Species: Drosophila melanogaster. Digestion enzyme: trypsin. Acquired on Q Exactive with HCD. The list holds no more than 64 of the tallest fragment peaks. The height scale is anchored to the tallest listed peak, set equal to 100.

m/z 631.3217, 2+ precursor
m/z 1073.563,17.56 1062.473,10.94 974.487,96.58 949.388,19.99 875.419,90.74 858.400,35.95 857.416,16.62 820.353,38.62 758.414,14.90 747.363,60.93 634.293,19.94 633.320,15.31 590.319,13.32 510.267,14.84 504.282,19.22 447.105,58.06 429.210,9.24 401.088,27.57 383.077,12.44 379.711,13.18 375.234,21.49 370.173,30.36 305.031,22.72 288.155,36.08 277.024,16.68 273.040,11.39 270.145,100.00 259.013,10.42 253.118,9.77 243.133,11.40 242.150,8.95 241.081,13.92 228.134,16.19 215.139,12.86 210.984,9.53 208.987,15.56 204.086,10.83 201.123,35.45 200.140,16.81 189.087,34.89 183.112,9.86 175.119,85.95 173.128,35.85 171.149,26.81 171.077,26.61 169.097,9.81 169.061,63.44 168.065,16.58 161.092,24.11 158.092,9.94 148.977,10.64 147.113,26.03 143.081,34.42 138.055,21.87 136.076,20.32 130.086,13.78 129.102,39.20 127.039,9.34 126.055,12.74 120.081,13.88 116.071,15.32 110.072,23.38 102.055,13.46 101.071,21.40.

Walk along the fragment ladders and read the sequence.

Precursor record: m/z 631.3217 | charge 2+ | neutral mass 1260.629 Da.

Beginning at water plus a proton (19.018), read the y ions from the C-terminus:
y1 175.119: +156.101 = R
y3 375.234: +200.115 = possibly L/I + S, or T + V
y4 504.282: +129.048 = E
y5 633.320: +129.038 = E
y6 747.363: +114.043 = N
y7 875.419: +128.056 = Q
y8 974.487: +99.068 = V
y9 1073.563: +99.076 = V
Subtract the last y ion from the whole peptide (MH+): 188.07 = possibly G + M, or S + T

Reading the b ions from the N-terminus, with a proton (1.007) as the start:
b2 189.087: +188.080 = possibly G + M, or S + T
b3 288.155: +99.068 = V

These singly charged ions give only part of the sequence: [gap 188.080]VVQNEE[gap 200.115]R.

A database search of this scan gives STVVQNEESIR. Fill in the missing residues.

188.080 = ST (calculated 188.080)
200.115 = SI (calculated 200.116)
The peptide's calculated mass is 1260.631 Da.

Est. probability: 0.99
Fragment matches: 101.071 -> immonium Q | 102.055 -> immonium E | 158.092 -> y1-NH3 | 161.092 -> a2 | 171.077 -> b2-H2O | 173.128 -> internal TV-CO | 175.119 -> y1 | 183.112 -> internal TV-H2O | 189.087 -> b2 | 200.140 -> internal VQ-CO | 201.123 -> internal TV | 228.134 -> internal VQ | 270.145 -> b3-H2O | 288.155 -> b3 | 375.234 -> y3 | 429.210 -> y7-H2O 2+ | 504.282 -> y4 | 633.320 -> y5 | 747.363 -> y6 | 857.416 -> y7-H2O | 858.400 -> y7-NH3 | 875.419 -> y7 | 974.487 -> y8 | 1073.563 -> y9